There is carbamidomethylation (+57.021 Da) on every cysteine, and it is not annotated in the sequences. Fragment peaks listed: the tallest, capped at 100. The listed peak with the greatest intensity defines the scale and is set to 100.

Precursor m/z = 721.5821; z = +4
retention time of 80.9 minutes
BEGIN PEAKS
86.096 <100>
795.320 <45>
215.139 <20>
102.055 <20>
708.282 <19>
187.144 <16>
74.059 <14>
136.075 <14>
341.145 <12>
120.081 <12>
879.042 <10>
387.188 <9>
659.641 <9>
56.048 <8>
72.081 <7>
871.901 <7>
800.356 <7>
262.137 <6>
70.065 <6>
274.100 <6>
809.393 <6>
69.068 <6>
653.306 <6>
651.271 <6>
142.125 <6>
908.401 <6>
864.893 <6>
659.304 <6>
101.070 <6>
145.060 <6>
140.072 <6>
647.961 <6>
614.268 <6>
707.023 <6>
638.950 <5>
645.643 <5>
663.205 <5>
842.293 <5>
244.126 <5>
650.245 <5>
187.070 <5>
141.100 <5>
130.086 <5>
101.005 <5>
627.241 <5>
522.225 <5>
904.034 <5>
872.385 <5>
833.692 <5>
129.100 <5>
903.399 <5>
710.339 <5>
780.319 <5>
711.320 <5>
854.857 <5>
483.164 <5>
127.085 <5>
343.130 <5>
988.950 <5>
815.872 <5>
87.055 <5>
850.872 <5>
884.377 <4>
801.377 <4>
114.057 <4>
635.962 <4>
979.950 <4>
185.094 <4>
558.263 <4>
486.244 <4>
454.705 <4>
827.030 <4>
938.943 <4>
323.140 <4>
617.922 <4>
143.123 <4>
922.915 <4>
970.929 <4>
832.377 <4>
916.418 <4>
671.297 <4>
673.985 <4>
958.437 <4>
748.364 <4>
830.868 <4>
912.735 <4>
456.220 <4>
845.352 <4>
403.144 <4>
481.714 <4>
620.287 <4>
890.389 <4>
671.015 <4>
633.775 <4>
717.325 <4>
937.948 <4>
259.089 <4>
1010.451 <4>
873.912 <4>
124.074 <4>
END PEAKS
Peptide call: ITDGPADEYVTHFK[Carbamyl]QETLSGEEMDK
Confidence: unlikely, 35%
Also possible: none close
Observed mass: 2882.299 Da
Peak annotations:
70.07  Imm-P
72.08  Imm-V
74.06  Imm-T
86.10  Imm-L/I
101.07  Imm-Q
102.06  Imm-E
120.08  Imm-F
130.09  y1-NH3
136.08  Imm-Y
145.06  internal-SG
187.07  internal-AD
187.14  a2
215.14  b2
244.13  y2-H2O
262.14  y2
341.15  internal-DGPA
387.19  b4
403.14  internal-SGEE
454.71  y8++
522.23  y4
633.78  y11++
651.27  y5
659.30  b17+++
659.64  b17+++ M+1
708.28  y6
717.33  precursor-NH3++++
795.32  y7
809.39  b14++
864.89  b15-NH3++
890.39  y23+++
903.40  y15-NH3++
908.40  y8
937.95  b16++
979.95  b17-NH3++

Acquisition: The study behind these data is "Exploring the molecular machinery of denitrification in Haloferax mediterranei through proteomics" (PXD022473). The biological material was derived from Haloferax mediterranei ATCC 33500. Conditions of this sample: strain: R-4 (ATCC 33500); material: membrane fraction (detergent micelles); genotype: wild type; treatment: anaerobic with 50 mM nitrate (denitrifying); time: 6 days anaerobic incubation; medium: 20% salt water with 0.5% yeast extract; extract: Triton X-100 solubilised membrane proteins; method: reversed-phase peptide LC, positive ESI QTOF, Auto MS/MS. Proteins were digested with trypsin. The method of fragmentation was CID.